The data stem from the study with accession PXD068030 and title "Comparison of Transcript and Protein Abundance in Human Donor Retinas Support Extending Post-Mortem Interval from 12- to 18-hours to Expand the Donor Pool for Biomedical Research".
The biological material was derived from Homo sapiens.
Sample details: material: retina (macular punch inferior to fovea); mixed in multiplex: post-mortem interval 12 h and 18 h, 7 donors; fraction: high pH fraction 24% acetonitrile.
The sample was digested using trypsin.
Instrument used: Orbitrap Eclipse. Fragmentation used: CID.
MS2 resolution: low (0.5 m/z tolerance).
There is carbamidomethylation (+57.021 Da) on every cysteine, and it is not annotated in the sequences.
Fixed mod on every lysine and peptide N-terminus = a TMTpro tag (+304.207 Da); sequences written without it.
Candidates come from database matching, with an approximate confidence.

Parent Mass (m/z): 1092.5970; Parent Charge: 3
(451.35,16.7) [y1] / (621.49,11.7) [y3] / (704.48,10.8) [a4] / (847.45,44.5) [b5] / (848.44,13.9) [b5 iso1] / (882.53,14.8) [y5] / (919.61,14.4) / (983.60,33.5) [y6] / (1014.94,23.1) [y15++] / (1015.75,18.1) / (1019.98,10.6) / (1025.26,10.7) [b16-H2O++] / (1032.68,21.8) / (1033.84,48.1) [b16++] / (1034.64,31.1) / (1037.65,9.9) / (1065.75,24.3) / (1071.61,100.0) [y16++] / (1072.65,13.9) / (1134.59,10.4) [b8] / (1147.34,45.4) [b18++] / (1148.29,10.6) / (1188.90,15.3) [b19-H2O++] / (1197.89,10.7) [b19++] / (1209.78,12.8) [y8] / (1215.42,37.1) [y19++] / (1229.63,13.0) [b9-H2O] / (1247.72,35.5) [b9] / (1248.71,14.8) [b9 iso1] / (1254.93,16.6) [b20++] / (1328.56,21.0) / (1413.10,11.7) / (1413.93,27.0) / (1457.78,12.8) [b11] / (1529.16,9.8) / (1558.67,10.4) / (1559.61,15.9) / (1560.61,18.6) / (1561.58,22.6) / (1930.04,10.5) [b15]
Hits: {"EQGIDGETLPLLTEEHLLTNM(ox)GLK": "near certain"}
Modified residues: oxidation on M21
Molecular formula: C131[13C]14H241N31[15N]4O47S
Matched intensity: 66%
From protein: Sterile alpha motif domain-containing protein 11 (SAMD11, Q96NU1)
Location: 567-590
Taxon: Homo sapiens
Observed mass: 3274.769 Da
Order not shown by the fragments: E1-D5, G6-T8, P10-L11, L12-E15, G22-L23